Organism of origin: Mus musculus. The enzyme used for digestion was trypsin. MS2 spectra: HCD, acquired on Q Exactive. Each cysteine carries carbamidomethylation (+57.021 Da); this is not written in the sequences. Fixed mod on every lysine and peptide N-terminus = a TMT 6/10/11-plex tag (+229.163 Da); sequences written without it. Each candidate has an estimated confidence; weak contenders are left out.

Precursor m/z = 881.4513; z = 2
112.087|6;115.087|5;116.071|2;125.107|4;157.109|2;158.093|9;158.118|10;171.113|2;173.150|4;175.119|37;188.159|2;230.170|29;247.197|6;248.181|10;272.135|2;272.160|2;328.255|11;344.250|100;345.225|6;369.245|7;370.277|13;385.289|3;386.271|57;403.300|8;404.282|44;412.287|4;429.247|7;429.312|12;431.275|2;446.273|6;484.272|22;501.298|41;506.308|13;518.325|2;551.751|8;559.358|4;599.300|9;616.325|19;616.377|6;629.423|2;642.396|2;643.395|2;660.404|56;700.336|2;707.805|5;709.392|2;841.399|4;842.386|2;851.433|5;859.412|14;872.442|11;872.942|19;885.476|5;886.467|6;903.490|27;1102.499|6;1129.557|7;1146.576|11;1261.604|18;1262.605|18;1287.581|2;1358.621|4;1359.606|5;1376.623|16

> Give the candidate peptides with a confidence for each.
RN[Deamidated]DQDQDTITGLR (0.99)

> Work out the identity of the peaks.
386.271 [b1], 660.404 [y6], 501.298 [b2], 175.119 [y1], 230.170 [intact tag], 903.490 [y8], 484.272 [b2-NH3], 616.325 [b3], 872.942 [precursor-NH3++], 1262.605 [y11 isotope], 1261.604 [y11], 1376.623 [y12], 859.412 [b5], 872.442 [precursor-H2O++], 1146.576 [y10], 158.093 [y1-NH3], 599.300 [b3-NH3], 551.751 [b7++], 429.247 [y4-NH3], 1129.557 [y10-NH3], 1102.499 [b7], 886.467 [y8-NH3], 112.087 [Imm-R-NH3], 446.273 [y4], 345.225 [y3], 885.476 [y8-H2O], 1359.606 [y12-NH3], 841.399 [b5-H2O], 1358.621 [y12-H2O], 559.358 [y5], 272.160 [int ITG], 157.109 [y1-H2O], 842.386 [b5-NH3], 700.336 [b10-H2O++], 171.113 [int GL], 642.396 [y6-H2O]

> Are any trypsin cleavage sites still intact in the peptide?
It contains 1, located after R1.

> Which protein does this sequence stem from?
Nebulin (Neb, A0A571BF58), residues 7339 to 7351 (shared; other genes: 1).

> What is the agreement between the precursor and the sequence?
Theoretical m/z = 881.4501, thus error = +1.4 ppm.

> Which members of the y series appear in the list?
y1, y3, y4, y5, y6, y8, y10, y11 and y12.